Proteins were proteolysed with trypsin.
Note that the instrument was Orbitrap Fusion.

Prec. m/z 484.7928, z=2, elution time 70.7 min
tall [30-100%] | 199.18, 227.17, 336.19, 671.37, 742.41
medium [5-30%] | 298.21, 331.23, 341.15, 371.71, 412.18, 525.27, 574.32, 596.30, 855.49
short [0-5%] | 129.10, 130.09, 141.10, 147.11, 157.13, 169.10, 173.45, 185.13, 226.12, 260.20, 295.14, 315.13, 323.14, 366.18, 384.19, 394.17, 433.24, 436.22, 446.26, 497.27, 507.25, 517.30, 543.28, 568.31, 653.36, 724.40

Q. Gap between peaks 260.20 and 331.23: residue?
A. The residue mass of alanine (A) is 71.04, which matches the gap of 71.03.

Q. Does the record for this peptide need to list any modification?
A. No.

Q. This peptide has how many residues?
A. 10 residues long.

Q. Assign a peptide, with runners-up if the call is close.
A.
#1 LLAPGADAIK, probability 99%

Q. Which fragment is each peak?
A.
y1-H2O+	129.10
y1-NH3+	130.09
int AP-CO	141.10
y1+	147.11
int LA-CO	157.13
int AP	169.10
int LA	185.13
a2+	199.18
int APG	226.12
b2+	227.17
y2+	260.20
b3+	298.21
int GADA	315.13
y3+	331.23
y7++	336.19
int PGAD	341.15
y8++	371.71
int PGADA	412.18
y4+	446.26
y5+	517.30
int PGADAI	525.27
y6+	574.32
y7-H2O+	653.36
y7+	671.37
y8-H2O+	724.40
y8+	742.41
y9+	855.49

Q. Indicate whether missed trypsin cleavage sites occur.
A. Missed cleavages: none.